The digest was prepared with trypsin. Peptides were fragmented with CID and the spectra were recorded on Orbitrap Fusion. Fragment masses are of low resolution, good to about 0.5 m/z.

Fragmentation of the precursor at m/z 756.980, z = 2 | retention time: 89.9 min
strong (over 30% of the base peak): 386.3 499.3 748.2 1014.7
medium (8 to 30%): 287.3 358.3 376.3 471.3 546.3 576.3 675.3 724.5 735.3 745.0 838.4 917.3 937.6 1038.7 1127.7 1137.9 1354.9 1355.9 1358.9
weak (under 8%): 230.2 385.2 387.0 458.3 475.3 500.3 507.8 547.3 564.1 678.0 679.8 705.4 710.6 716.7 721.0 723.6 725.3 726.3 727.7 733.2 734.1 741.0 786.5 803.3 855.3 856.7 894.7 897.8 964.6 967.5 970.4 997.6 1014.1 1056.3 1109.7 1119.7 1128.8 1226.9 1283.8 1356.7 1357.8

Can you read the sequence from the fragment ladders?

Precursor: m/z 756.980; charge: 2+; neutral mass: 1511.945 Da.

Starting from water plus a proton (19.018), the y series reads from the C-terminus:
y1 376.3: +357.3 = K(+229.16)
y2 475.3: +99.0 = V
y3 576.3: +101.0 = T
y4 675.3: +99.0 = V
y6 917.3: +242.0 = a gap, perhaps E + L/I, or N + Q
y7 1014.7: +97.4 = P
y8 1127.7: +113.0 = L/I
y9 1226.9: +99.2 = V
Step from the final y ion to the whole peptide (MH+): 286.1 = G with the terminal +229.16

In the b series, reading runs from the N-terminus and begins at a proton (1.007):
b1 287.3: +286.3 = G with the terminal +229.16
b2 386.3: +99.0 = V
b3 499.3: +113.0 = L/I
b5 710.6: +211.3 = a gap, perhaps N + P
b6 838.4: +127.8 = Q
b7 937.6: +99.2 = V
b8 1038.7: +101.1 = T
b9 1137.9: +99.2 = V
MH+ less water exceeds the last b ion by 357.0, corresponding to K(+229.16)

b 710.6 plus y 917.3 differs from the neutral mass plus two protons by 113.9 = N

The matching sequence is (tmt)-GVLPNQVTVK(tmt), which has a calculated mass of 1511.944 Da. The steps do not tell L from I, so the letters chosen there are not shown by the ladders.

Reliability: almost certain, 99%
Interpreted peaks:
287.3	b(1)+
358.3	a(2)+ or y(1)-H2O+
376.3	y(1)+
386.3	b(2)+
458.3	y(2)-NH3+
471.3	a(3)+
475.3	y(2)+
499.3	b(3)+
500.3	b(3)+ 13C
507.8	y(7)++
576.3	y(3)+
675.3	y(4)+
710.6	b(5)+
748.2	p-H2O++
786.5	y(5)-NH3+
838.4	b(6)+
917.3	y(6)+
937.6	b(7)+
997.6	y(7)-NH3+
1014.7	y(7)+
1038.7	b(8)+
1119.7	b(9)-H2O+
1127.7	y(8)+
1128.8	y(8)+ 13C
1137.9	b(9)+
1226.9	y(9)+